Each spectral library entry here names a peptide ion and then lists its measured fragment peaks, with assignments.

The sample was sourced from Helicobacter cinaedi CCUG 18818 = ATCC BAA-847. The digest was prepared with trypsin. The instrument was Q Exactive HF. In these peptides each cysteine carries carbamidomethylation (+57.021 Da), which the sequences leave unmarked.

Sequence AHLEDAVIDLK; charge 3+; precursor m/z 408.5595
102.055  5.4% imm. E
107.050  4.6%
110.072  30.6% imm. H
120.081  19.6%
129.102  63.1% y1-H2O
129.113  4.5%
130.087  30.4% y1-NH3
135.044  10.5%
136.076  7.2%
143.118  9.1%
147.113  67.2% y1
157.134  7.6%
166.061  6.7%
175.119  39.1%
181.108  8.0% a2
183.112  5.5%
185.128  5.5%
185.165  11.6% int. VI-CO
192.077  14.3%
197.129  9.6%
199.181  5.8%
201.088  4.6%
201.123  24.9% int. ID-CO
204.134  7.6%
209.103  63.9% b2
213.161  6.7% int. VI
215.139  9.8%
223.154  5.0% int. HL-CO
225.098  8.8%
229.119  18.8% int. ID
235.120  14.1%
242.186  15.9% y2-H2O
251.151  8.6% int. HL
260.197  100.0% y2
287.143  5.3%
296.146  4.7%
303.997  8.4%
304.040  6.8%
319.113  5.7%
322.189  26.0% b3
328.186  11.8% int. VID
345.684  4.6%
375.224  44.8% y3
385.162  6.1%
392.205  7.9%
394.168  5.7%
451.230  11.4% b4
488.308  62.8% y4
494.217  4.6%
495.221  7.6% int. HLED
496.216  6.5%
524.212  5.9%
531.219  6.6%
548.246  13.2% b5-H2O
566.257  49.7% b5
587.379  20.5% y5
588.372  9.8%
591.301  5.2%
609.302  20.5% a6
619.283  8.3% b6-H2O
637.294  56.7% b6
681.373  4.9%
698.246  4.7%
736.365  6.8% b7
Estimated probability: 99%

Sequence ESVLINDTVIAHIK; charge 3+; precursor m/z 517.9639
102.055  9.4% a1
110.072  18.7% imm. H
126.055  16.1%
129.103  10.1% y1-H2O
147.113  16.3% y1
157.134  7.0%
159.113  11.3% int. SV-CO
171.076  19.9%
173.129  13.7%
181.061  10.6%
183.113  9.2%
185.165  23.0% int. VL-CO
187.109  9.4% int. SV
189.087  18.5% a2
199.071  37.1% b2-H2O
199.181  62.4% int. LI-CO
202.083  7.3% int. ND-CO
209.103  16.6% int. AH
213.160  16.1% int. VL
217.083  13.7% b2
223.155  8.1% int. HI-CO
227.176  16.8% int. LI
228.135  16.5% int. IN
230.078  22.1% int. ND
251.150  19.0% int. HI
252.135  7.3%
260.196  19.1% y2
280.131  10.0%
298.140  32.7% b3-H2O
304.021  39.1%
313.114  21.7% int. NDT-H2O
316.151  20.1% b3
322.187  57.6% int. IAH
331.125  13.0% int. NDT
341.221  8.1% int. LIN
343.160  10.2% int. IND
383.228  24.7%
393.261  7.2%
397.256  40.4% y3
411.221  27.8% b4-H2O
412.179  7.7%
421.255  13.3% int. VIAH
426.201  8.5%
429.236  12.3% b4
435.271  21.3% int. IAHI
468.294  59.7% y4
496.784  6.5% y9-H2O 2+
497.281  9.2% y9-NH3 2+
505.788  13.4% y9 2+
522.308  7.8%
525.268  8.4%
534.342  12.4%
562.332  7.0% y10 2+
581.377  100.0% y5
637.331  7.5%
680.446  47.2% y6
751.371  15.9%
781.498  40.7% y7
864.463  11.0%
896.515  39.3% y8
993.538  15.3% y9-NH3
1010.561  62.2% y9
1011.583  25.8%
1021.529  6.9%
Estimated probability: 99%

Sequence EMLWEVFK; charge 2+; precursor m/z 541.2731
102.055  10.0% a1
104.053  6.7% imm. M
120.081  19.7% imm. F
129.102  34.3% y1-H2O
130.065  5.1%
130.086  24.9% y1-NH3
132.081  8.9%
141.102  16.5%
147.113  46.9% y1
159.092  96.1% imm. W
167.082  78.8%
170.060  7.5%
171.149  32.9%
172.115  3.6%
175.119  9.0%
183.112  4.5%
183.149  8.5%
185.092  69.0%
187.087  10.6%
195.077  3.7%
199.143  8.3%
201.123  9.2% int. EV-CO
211.144  7.0%
213.669  10.8%
215.085  14.3%
217.137  8.5%
219.149  5.8% int. VF-CO
229.117  13.8% int. EV
230.077  4.5%
233.095  64.5% a2
243.081  8.9% b2-H2O
247.143  4.0% int. VF
261.090  20.6% b2
272.177  14.6% int. LW-CO
276.169  13.3% y2-H2O
288.135  3.6% int. WE-CO
290.147  3.6%
294.181  100.0% y2
299.102  12.2%
300.170  37.2% int. LW
304.016  15.2%
316.129  52.1% int. WE
346.178  6.8% a3
356.163  6.2% b3-H2O
376.184  5.5% int. EVF
393.250  53.1% y3
415.197  28.3% int. WEV
429.213  38.7% int. LWE
437.212  5.7%
500.287  3.6%
504.282  23.1% y4-H2O
514.250  7.6%
522.292  69.2% y4
528.283  7.9% int. LWEV
562.275  3.9%
572.334  5.2%
708.371  99.9% y5
753.331  15.1%
758.395  4.9%
821.456  45.3% y6
864.366  5.8%
871.484  5.9%
882.375  35.3%
981.452  5.9%
Estimated probability: 99%

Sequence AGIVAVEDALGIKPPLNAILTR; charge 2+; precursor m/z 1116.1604
129.102  3.8%
169.133  5.5%
175.119  3.4% y1
186.124  7.2%
197.128  4.6%
214.118  3.2%
242.150  12.8% b3
299.171  5.1% int. LNA
311.172  3.9%
312.155  9.0%
313.187  6.3%
313.224  4.7% a4
341.218  11.2% b4
367.233  3.6%
384.261  9.3% a5
389.251  3.3% y3
398.240  4.5%
412.254  22.0% b5
441.197  5.1%
466.303  3.3%
483.333  4.3% a6
486.221  4.2%
511.324  9.0% b6
530.229  3.0%
555.239  3.7%
563.304  7.5%
585.287  3.0%
599.305  3.8%
640.344  6.6%
656.326  4.3%
662.373  3.2%
668.324  3.6%
698.370  2.9%
727.363  6.9%
737.384  2.9% b8-H2O
738.970  3.9% y14 2+
755.392  8.3% b8
808.419  3.8% b9-H2O
826.431  15.1% b9
890.465  19.2%
897.566  4.7%
910.539  2.9% y17 2+
939.512  4.9% b10
946.055  3.9% y18 2+
977.584  4.7% y9-NH3
978.557  3.7%
994.604  100.0% y9
996.577  11.2%
997.538  3.2%
1037.531  5.2%
1122.700  37.6% y10
1124.532  9.3%
1125.565  4.4%
1223.629  5.4%
1235.786  10.3% y11
1292.806  41.9% y12
1351.693  14.9%
1405.890  12.5% y13
1476.931  9.3% y14
1591.955  7.9% y15
1721.000  10.8% y16
1820.066  4.5% y17
1821.031  3.6%
1891.120  3.0%
Estimated probability: 99%

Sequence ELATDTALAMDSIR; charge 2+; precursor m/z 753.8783
102.055  5.7% a1
110.072  12.0%
120.081  15.4%
129.102  35.0%
130.086  8.5%
136.076  16.2%
137.060  49.7%
145.097  6.6% int. AT-CO
147.113  17.7%
151.075  12.3%
155.082  12.2% int. AT-H2O
161.060  7.8%
163.075  8.6%
173.092  15.0% int. AT
175.075  7.9%
175.119  27.4% y1
185.128  7.9% int. LA
187.074  5.6%
189.090  8.4%
197.129  22.3%
199.073  5.7% int. TD-H2O
201.124  11.1% int. SI
215.139  100.0% a2
217.081  13.2% int. TD
218.149  8.6%
225.123  15.7% b2-H2O
243.134  52.8% b2
268.165  13.5%
270.108  14.1% int. ATD-H2O
283.098  6.0%
285.112  7.0%
288.120  7.3% int. ATD
296.159  16.0% b3-H2O
297.112  22.4%
300.120  10.0% int. TDT-H2O
304.027  15.7%
309.112  7.6%
311.130  13.8%
314.172  14.0% b3
318.130  9.0% int. TDT
327.125  7.6%
351.159  7.6%
371.157  12.3%
375.236  53.4% y3
379.200  12.6%
389.169  7.9% int. ATDT
397.215  12.9%
460.204  7.3%
490.262  18.3% y4
509.217  6.8%
595.269  11.6%
613.278  11.1% b6-H2O
621.302  40.6% y5
666.309  8.8%
692.341  92.0% y6
805.424  96.1% y7
876.460  66.2% y8
977.508  80.8% y9
1074.514  8.8%
1092.536  70.4% y10
1093.526  21.2%
1193.587  63.6% y11
1246.604  6.8% y12-H2O
1264.621  58.5% y12
Estimated probability: 99%

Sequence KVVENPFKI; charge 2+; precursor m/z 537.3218
101.071  3.0%
110.072  10.5%
112.076  3.4%
120.081  17.3% imm. F
129.102  100.0%
130.086  6.4%
136.076  17.2%
147.113  10.7%
159.092  3.4%
169.134  3.5%
175.120  4.9%
180.102  27.5%
183.113  2.9%
183.149  11.3%
197.128  7.0%
201.122  3.7%
203.103  2.9%
209.106  5.3%
210.106  3.4%
211.143  4.0% b2-NH3
215.139  2.8%
217.134  5.8%
226.119  6.6%
234.146  6.1%
237.123  25.7%
243.136  3.0%
244.096  4.9%
244.128  4.2%
245.129  5.7%
260.197  15.0% y2
261.126  4.7%
261.157  11.0%
265.119  3.9%
276.172  4.4%
277.086  3.4%
283.145  3.5%
311.141  2.7%
326.173  2.9%
343.163  3.8% int. VEN
359.174  3.7%
373.224  10.3% int. PFK
390.164  6.8%
424.221  7.4%
501.305  3.4%
504.317  10.2% y4
535.268  4.9%
553.298  18.8% b5-NH3
570.329  10.2% b5
571.280  8.6%
618.358  4.4% y5
667.376  3.3% b6
684.373  3.5%
693.334  8.9%
694.334  8.9%
695.327  7.1%
731.337  2.9%
747.408  2.9% y6
807.403  6.1%
808.396  9.7%
813.410  5.9%
814.442  10.5% b7
846.472  12.8% y7
896.456  3.3%
945.538  6.4% y8
Estimated probability: 99%